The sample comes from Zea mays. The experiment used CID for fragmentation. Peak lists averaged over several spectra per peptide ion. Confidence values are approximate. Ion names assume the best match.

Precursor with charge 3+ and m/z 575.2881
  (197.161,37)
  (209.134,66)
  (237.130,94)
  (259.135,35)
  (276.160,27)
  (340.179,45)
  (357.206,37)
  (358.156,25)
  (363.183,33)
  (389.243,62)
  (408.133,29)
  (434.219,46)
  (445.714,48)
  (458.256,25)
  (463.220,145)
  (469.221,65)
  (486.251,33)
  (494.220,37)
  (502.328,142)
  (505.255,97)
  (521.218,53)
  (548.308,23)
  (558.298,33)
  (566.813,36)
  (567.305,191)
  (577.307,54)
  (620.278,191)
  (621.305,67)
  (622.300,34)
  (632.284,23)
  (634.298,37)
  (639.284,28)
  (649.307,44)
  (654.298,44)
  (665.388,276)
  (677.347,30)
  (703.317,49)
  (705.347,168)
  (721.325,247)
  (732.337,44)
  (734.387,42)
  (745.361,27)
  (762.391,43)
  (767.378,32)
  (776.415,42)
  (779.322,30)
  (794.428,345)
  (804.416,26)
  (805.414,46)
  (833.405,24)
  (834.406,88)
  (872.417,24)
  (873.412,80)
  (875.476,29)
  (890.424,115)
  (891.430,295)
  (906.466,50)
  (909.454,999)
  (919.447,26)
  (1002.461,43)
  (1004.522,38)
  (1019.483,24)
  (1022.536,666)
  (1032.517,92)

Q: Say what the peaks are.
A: y3+ +ESK (363.183) | y4+ +A (434.219) | y5+ +A (505.255) | y6+ +D (620.278) | y7+ +T (721.325) | y8+ +L (834.406) | y9+ +G (891.430) | y10+ +Q (1019.483) | b2+ +HV (237.130) | b4+ +PE (463.220) | b6+ +IE (705.347) | b7+ +Q (833.405) | b8+ +G (890.424) | b8++ (445.714) | y7-H2O+ (703.317) | y10-NH3+ (1002.461) | y12-H2O++ (622.300) | b5-H2O+ (558.298) | b8-H2O+ (872.417) | a2+ (209.134) | a6+ (677.347) | a7+ (805.414) | int(PEI) (340.179) | int(PEIE) (469.221) | int(PEIEQG) (654.298)

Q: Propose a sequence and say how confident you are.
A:
1. HVPEIEQGLTDAAESK [confident, 99%]

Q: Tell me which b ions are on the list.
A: b2, b4, b6, b7 and b8.

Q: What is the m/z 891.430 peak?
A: Ion: y9+. m/z: 891.430. Corresponds to the last 9 residues (GLTDAAESK), charge 1+.

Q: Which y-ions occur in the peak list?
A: y3, y4, y5, y6, y7, y8, y9 and y10.